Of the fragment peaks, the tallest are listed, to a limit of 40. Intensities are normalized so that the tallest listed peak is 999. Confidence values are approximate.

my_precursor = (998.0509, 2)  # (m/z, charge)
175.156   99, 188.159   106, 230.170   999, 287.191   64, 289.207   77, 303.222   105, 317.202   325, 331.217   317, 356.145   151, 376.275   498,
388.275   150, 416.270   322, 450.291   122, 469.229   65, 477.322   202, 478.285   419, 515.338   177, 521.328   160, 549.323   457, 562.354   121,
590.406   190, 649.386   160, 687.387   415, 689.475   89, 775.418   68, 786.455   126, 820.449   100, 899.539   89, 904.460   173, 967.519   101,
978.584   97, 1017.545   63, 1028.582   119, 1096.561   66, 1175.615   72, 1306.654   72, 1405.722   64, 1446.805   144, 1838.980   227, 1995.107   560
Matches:
1. (tmt)-SVVGDVLEFGNSWK(tmt) - almost certain, 99%
Modified residues: a TMT 6/10/11-plex tag on the N-terminus and a TMT 6/10/11-plex tag on K14
Elemental formula: C86[13C]8H145N19[15N]2O26
Matched intensity: 49%
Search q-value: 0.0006
Protein match: Mucin-5AC (MUC5AC, P98088)
Residues: 1053-1066
Measured neutral mass: 1994.087 Da
Order taken from the database: G4-D5, G10-N11
Matched peaks:
230.170: cleaved tag
376.275: y1
687.387: b5
317.202: b1
416.270: b2
515.338: b3
649.386: y3
388.275: a2
786.455: b6
562.354: y2
1028.582: b8
967.519: y6
820.449: y5
899.539: b7
289.207: a1
1096.561: y7
1405.722: y10-H2O

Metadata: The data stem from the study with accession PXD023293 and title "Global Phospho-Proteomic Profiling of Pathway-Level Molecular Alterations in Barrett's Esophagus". Origin (species): Homo sapiens. Recorded for this sample: material: esophageal biopsy; multiplexed: Barrett's esophagus, paired adjacent normal and non-Barrett's control biopsies. Proteins were proteolysed with trypsin. Spectra were acquired on Q Exactive HF-X. The software merged each recognised isotope cluster into one peak at charge 1.